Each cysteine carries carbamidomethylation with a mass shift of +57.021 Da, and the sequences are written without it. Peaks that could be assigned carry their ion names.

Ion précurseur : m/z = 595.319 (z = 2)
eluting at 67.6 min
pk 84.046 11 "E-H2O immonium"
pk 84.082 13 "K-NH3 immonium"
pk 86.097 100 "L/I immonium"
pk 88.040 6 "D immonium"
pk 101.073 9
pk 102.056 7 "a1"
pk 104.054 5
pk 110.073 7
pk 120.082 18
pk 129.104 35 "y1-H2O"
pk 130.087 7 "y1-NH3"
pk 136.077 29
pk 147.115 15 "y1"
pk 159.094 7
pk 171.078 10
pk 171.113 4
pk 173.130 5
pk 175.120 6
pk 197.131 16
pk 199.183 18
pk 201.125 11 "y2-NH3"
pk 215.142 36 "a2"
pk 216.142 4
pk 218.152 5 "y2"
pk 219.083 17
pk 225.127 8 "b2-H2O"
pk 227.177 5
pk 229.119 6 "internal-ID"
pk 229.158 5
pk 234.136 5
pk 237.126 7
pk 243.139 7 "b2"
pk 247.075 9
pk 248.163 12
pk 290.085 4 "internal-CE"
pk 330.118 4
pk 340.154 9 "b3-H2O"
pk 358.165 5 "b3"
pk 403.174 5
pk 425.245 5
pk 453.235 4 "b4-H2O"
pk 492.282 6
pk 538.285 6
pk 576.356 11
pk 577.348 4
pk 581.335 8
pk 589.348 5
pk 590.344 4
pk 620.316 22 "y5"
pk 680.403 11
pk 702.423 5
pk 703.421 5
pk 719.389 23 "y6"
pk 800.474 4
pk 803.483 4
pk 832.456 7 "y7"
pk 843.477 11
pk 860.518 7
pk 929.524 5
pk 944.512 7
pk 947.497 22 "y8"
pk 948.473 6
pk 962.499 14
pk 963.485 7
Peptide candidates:
1. EIDLVCELAK: 0.99
Mods: only the fixed ones; Chemical formula: C51H88N12O18S; Monoisotopic mass: 1188.6060 Da; Matched intensity: 51%; Protein's organism: Homo sapiens; Measured neutral mass: 1188.623 Da; Peptide ends: one end was not made by the enzyme; Stretches of unproven order: E1-I2, C6-L8

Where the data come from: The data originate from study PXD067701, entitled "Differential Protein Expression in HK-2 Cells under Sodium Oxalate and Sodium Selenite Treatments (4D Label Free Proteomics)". Taxonomy: Homo sapiens. Conditions of this sample: strain: HK-2; material: cells. Enzymatic digestion was performed using trypsin. Instrument and fragmentation method: Q Exactive, HCD.